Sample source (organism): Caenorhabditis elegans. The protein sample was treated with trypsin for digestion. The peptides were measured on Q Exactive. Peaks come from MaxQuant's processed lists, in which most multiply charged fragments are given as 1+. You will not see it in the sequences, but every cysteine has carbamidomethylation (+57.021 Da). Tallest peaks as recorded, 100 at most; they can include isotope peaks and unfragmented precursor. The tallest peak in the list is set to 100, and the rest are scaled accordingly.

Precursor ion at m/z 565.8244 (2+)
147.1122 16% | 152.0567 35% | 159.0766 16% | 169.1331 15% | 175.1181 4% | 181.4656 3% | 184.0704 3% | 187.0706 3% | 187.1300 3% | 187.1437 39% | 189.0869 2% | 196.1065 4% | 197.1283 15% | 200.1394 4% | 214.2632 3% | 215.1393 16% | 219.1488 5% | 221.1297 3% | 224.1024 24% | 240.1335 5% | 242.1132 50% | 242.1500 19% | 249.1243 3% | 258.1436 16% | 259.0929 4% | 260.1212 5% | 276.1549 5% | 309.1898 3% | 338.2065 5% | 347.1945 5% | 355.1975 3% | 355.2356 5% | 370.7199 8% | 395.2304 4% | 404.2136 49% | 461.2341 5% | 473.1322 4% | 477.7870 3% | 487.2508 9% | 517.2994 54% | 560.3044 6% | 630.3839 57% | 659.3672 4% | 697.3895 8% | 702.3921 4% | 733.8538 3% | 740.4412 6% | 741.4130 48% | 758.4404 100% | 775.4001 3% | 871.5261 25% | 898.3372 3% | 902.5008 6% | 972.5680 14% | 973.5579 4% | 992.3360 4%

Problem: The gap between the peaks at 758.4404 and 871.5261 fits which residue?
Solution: The observed gap, 113.0857, agrees with the residue mass of leucine or isoleucine (L/I), 113.0841.

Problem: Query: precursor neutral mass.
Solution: 1129.634 Da, obtained as 2 × (m/z − 1.00728).

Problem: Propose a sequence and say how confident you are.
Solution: ASTIQILGAEK
Conf.: 0.99
Could also be: none

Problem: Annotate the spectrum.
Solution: 758.4404 -> y7; 630.3839 -> y6; 517.2994 -> y5; 242.1132 -> b3-18; 404.2136 -> y4; 741.4130 -> y7-17; 187.1437 -> internal TI-28; 871.5261 -> y8; 242.1500 -> internal IQ; 258.1436 -> y2-18; 215.1393 -> internal TI; 147.1122 -> y1; 159.0766 -> b2; 197.1283 -> internal TI-18; 972.5680 -> y9; 370.7199 -> y7-18^2; 740.4412 -> y7-18; 260.1212 -> b3; 355.2356 -> internal IQI; 276.1549 -> y2; 347.1945 -> y3; 477.7870 -> y9-18^2; 355.1975 -> b4-18; 189.0869 -> internal ST